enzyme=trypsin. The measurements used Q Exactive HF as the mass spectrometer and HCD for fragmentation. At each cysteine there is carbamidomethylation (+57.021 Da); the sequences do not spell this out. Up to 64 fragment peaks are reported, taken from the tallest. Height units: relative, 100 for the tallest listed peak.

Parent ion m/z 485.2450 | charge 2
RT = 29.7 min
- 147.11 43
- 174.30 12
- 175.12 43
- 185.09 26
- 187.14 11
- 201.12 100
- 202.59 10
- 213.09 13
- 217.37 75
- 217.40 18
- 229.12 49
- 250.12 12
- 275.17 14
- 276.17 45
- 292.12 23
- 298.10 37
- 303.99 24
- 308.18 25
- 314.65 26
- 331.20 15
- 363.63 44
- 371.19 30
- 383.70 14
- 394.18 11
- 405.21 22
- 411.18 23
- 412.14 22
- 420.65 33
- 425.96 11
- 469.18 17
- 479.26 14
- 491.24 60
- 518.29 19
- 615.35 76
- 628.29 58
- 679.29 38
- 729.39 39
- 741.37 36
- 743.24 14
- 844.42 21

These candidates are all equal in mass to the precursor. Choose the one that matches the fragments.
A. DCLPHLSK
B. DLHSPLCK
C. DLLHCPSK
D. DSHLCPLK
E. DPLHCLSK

Best fit: C

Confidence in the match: 0.99
Fragment ions: a2 201.12, y4 491.24, y5 628.29, b2 229.12, y1 147.11, y6 741.37, y6 2+ 371.19, y5 2+ 314.65, internal LHC 411.18, y3 331.20, b4 479.26